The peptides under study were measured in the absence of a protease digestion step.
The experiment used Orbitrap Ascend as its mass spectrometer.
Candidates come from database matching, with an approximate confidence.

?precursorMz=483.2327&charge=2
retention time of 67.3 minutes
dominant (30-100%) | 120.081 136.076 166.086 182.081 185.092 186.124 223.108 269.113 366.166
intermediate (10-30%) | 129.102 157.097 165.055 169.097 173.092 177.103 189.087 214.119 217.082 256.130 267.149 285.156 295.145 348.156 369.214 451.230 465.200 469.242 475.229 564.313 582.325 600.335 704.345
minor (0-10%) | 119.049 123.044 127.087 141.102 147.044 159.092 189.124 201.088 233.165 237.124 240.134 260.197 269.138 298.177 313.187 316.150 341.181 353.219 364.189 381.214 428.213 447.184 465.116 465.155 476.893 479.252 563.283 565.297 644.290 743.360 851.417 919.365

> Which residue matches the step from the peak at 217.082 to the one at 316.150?
Measured gap 99.068 versus residue mass 99.068: a match to valine (V).

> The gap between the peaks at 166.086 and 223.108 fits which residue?
Subtraction gives 57.022, which matches the residue mass of glycine (G) (57.021).

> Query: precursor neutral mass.
Mass (neutral) 964.451 Da, computed as (m/z − 1.00728) × 2.

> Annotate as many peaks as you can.
y1 +F at 166.086 | y2 +G at 223.108 | y6 at 563.283 | b2 +SE at 217.082 | b3 +V at 316.150 | b7 at 644.290 | b8 +V at 743.360 | a2 at 189.087 | internal GVG at 214.119 | internal PSGV at 341.181 | F immonium at 120.081

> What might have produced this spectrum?
SEVSPSGVGF
Est. probability: 99%

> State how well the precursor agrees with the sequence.
Computed m/z 483.2324, giving +0.7 ppm error.

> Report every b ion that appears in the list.
b2, b3, b7 and b8.

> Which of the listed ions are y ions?
y1, y2 and y6.